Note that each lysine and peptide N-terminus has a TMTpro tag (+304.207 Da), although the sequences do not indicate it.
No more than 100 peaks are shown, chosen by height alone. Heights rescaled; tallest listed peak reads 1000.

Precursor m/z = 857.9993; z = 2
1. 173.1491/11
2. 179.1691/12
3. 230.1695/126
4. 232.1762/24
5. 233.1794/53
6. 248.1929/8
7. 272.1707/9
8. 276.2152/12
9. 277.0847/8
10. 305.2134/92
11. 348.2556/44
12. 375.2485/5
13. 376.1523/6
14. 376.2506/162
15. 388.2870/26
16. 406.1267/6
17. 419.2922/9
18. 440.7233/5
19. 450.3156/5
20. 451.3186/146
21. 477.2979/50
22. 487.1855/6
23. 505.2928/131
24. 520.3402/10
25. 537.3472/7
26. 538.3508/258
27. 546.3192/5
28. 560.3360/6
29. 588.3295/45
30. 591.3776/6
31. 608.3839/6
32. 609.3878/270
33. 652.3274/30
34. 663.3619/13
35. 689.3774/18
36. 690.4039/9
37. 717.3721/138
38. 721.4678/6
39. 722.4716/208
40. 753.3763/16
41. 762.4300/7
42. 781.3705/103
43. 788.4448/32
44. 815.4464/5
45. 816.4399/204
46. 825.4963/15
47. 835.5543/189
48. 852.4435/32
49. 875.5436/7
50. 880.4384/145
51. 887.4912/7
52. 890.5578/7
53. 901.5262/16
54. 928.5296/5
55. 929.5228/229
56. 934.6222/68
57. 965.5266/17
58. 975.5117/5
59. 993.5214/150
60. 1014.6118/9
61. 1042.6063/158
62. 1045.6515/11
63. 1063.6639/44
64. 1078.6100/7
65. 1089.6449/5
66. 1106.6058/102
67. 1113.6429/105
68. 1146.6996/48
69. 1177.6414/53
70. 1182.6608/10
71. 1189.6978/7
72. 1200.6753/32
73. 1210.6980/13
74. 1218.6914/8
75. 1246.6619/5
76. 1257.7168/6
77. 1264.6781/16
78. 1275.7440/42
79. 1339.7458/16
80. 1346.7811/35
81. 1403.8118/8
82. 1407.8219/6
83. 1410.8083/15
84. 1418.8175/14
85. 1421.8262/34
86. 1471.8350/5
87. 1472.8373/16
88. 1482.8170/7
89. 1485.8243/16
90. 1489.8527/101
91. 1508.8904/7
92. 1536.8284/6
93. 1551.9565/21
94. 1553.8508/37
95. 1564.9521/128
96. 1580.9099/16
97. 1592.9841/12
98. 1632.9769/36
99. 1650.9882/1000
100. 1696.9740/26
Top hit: AEM[+15.9949]EVLLASK
How sure: 99%
Runners-up: none
Mods: oxidation on M3; Molecular formula: C63[13C]14H133N13[15N]4O23S; Calculated monoisotopic mass: 1713.9832 Da; Mass error: +0.5 ppm; Share of listed intensity explained: 62%; Protein match: Plectin (Plec, Q9QXS1); Organism: Mus musculus; Order not shown by the fragments: none
Peak identities:
| m/z | ion |
|---|---|
| 277.0847 | internal EM[+15.9949] |
| 305.2134 | cleaved tag |
| 348.2556 | a1 |
| 376.1523 | internal M[+15.9949]EV |
| 376.2506 | b1 |
| 406.1267 | internal EM[+15.9949]E |
| 451.3186 | y1 |
| 477.2979 | a2 |
| 505.2928 | b2 |
| 520.3402 | y2-H2O |
| 538.3508 | y2 |
| 588.3295 | b3-CH4SO |
| 591.3776 | y3-H2O |
| 609.3878 | y3 |
| 652.3274 | b3 |
| 717.3721 | b4-CH4SO |
| 722.4716 | y4 |
| 753.3763 | a4 |
| 781.3705 | b4 |
| 816.4399 | b5-CH4SO |
| 835.5543 | y5 |
| 852.4435 | a5 |
| 880.4384 | b5 |
| 929.5228 | b6-CH4SO |
| 934.6222 | y6 |
| 965.5266 | a6 |
| 975.5117 | b6-H2O |
| 993.5214 | b6 |
| 1042.6063 | b7-CH4SO |
| 1045.6515 | y7-H2O |
| 1063.6639 | y7 |
| 1078.6100 | a7 |
| 1106.6058 | b7 |
| 1113.6429 | b8-CH4SO |
| 1146.6996 | y8-CH4SO |
| 1177.6414 | b8 |
| 1200.6753 | b9-CH4SO |
| 1210.6980 | y8 |
| 1246.6619 | b9-H2O |
| 1264.6781 | b9 |
| 1275.7440 | y9-CH4SO |
| 1339.7458 | y9 |

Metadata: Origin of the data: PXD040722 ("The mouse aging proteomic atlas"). Origin (species): Mus musculus. Sample details: strain: C57BL/6J; genotype: wild type; mixed in run: ages 6, 15, 24 and 30 months. Protease used: trypsin. Source instrument: Orbitrap Fusion Lumos.